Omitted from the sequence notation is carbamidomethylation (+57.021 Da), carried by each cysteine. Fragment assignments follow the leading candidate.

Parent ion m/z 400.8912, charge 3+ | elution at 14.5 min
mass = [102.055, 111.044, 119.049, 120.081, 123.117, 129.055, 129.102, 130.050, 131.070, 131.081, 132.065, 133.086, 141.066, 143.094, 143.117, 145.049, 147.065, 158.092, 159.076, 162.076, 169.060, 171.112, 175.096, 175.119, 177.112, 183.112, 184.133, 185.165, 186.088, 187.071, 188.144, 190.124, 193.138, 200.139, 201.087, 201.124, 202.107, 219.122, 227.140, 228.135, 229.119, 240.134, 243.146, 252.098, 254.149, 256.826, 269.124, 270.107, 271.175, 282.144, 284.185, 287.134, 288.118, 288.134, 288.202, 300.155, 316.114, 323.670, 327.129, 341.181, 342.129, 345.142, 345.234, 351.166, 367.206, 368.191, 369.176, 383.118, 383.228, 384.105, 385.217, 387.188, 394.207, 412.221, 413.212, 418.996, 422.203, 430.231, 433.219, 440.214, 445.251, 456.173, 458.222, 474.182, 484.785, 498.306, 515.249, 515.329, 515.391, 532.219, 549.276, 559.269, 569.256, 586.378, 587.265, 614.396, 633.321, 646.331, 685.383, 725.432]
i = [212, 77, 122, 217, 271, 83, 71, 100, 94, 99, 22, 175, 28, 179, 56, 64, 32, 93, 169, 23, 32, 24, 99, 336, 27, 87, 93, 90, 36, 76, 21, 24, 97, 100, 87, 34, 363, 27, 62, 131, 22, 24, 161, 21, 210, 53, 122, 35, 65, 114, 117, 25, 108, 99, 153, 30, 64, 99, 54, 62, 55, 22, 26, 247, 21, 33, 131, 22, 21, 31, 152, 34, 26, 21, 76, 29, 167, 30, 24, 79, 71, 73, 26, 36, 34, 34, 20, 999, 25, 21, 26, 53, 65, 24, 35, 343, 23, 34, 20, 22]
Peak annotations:
a1 102.055
y1-NH3 158.092
a2 159.076
b2-H2O 169.060
y1 175.119
b2 187.071
int. SAE-H2O 270.107
y2-NH3 271.175
b3-H2O 282.144
int. SAE 288.118
y2 288.202
b3 300.155
b4-H2O 369.176
y3-NH3 385.217
b4 387.188
a5 430.231
b5-H2O 440.214
b5 458.222
y4-NH3 498.306
y4 515.329
a6 559.269
b6-H2O 569.256
b6 587.265
y5 614.396
y6-H2O 725.432
Candidates: {"EGISAEVINLR": 0.99}
Modifications: none; Error: +0.6 ppm; Cleavages seen: 8 of 10; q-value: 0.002; Source protein: Pyruvate dehydrogenase E1 component subunit beta, mitochondrial (pdhB, Q86HX0); Residues: 255-265; Neutral mass: 1199.652 Da; Residues the ladder does not order: E1-G2, I8-N9

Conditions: Organisms in this study: Dictyostelium discoideum and Salmonella enterica subsp. enterica serovar Typhimurium str. 14028S. Sample conditions: fraction: gel slice 7. The proteins were cleaved with trypsin. The instrument was Q Exactive, and the fragmentation method was HCD.